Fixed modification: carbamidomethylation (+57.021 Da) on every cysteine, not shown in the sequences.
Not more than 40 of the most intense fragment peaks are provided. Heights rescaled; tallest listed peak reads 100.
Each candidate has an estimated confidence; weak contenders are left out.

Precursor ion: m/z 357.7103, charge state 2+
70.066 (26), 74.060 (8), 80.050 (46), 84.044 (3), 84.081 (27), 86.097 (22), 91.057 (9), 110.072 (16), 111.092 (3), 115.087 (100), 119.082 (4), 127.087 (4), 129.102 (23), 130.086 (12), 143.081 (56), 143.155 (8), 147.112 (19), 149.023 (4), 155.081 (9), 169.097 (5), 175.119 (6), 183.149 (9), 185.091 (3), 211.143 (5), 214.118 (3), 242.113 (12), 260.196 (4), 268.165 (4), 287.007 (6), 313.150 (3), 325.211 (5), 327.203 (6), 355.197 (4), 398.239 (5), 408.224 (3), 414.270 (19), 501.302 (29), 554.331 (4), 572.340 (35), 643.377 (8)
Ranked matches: {"AAASGPLK": "high"}
Modifications: none | Elemental formula: C31H55N9O10 | Theoretical neutral mass: 713.4072 Da | Share of listed intensity explained: 76% | Backbone bonds with an ion: 6 of 7 | Residues the ladder does not order: G5-P6
Matched peaks:
70.066 26 imm(P)
74.060 8 n/a
80.050 46 n/a
84.044 3 n/a
84.081 27 imm(K-17)
86.097 22 imm(L/I)
91.057 9 n/a
110.072 16 n/a
111.092 3 n/a
115.087 100 a2
119.082 4 n/a
127.087 4 int(GP-28)
129.102 23 y1-18
130.086 12 y1-17
143.081 56 b2
143.155 8 n/a
147.112 19 y1
149.023 4 n/a
155.081 9 int(GP)
169.097 5 n/a
175.119 6 n/a
183.149 9 int(PL-28)
185.091 3 n/a
211.143 5 int(PL)
214.118 3 b3
242.113 12 int(SGP)
260.196 4 y2
268.165 4 int(GPL)
287.007 6 n/a
313.150 3 int(ASGP)
325.211 5 n/a
327.203 6 n/a
355.197 4 int(SGPL)
398.239 5 n/a
408.224 3 n/a
414.270 19 y4
501.302 29 y5
554.331 4 y6-18
572.340 35 y6
643.377 8 y7

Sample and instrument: The sample derives from Schistosoma mansoni. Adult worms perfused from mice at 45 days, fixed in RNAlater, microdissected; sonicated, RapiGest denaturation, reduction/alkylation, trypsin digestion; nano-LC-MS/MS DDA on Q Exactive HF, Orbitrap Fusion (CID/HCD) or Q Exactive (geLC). Sample details: material: male head; time: adult, 45 days after mouse infection; sex: male. Protease: trypsin.